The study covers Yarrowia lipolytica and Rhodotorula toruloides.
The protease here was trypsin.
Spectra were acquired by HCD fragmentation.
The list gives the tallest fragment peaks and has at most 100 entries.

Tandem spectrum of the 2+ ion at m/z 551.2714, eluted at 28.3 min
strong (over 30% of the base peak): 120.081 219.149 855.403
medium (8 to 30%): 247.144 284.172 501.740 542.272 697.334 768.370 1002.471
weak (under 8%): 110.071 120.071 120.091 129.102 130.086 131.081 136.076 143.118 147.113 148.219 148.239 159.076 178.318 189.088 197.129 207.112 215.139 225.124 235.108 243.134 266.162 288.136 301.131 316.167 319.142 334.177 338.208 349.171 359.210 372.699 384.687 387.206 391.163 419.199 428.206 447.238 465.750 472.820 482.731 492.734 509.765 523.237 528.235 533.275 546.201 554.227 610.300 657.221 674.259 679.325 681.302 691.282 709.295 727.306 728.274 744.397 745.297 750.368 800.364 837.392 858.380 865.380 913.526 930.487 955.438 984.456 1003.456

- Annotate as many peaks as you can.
  147.113 -> y1 +K | 284.172 -> y2 +H | 447.238 -> y3 +Y | 610.300 -> y4 +Y | 697.334 -> y5 +S | 349.171 -> y5 2+ | 768.370 -> y6 +A | 384.687 -> y6 2+ | 855.403 -> y7 +S | 428.206 -> y7 2+ | 1002.471 -> y8 +F | 501.740 -> y8 2+ | 247.144 -> b2 +VF | 334.177 -> b3 +S | 955.438 -> b8 | 129.102 -> y1-H2O | 130.086 -> y1-NH3 | 266.162 -> y2-H2O | 679.325 -> y5-H2O | 837.392 -> y7-H2O | 419.199 -> y7-H2O 2+ | 984.456 -> y8-H2O | 492.734 -> y8-H2O 2+ | 316.167 -> b3-H2O | 387.206 -> b4-H2O | 800.364 -> b7-H2O | 219.149 -> a2 | 542.272 -> precursor-H2O 2+ | 131.081 -> SA-CO internal | 159.076 -> SA internal | 207.112 -> FS-CO internal | 235.108 -> FS internal | 301.131 -> YH internal | 110.071 -> imm. H | 120.081 -> imm. F | 136.076 -> imm. Y

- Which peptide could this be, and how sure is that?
  VFSASYYHK
Match confidence: 99%
Could also be: none in contention

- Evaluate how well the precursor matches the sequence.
  Calculation gives m/z 551.2718, hence an error of -0.8 ppm.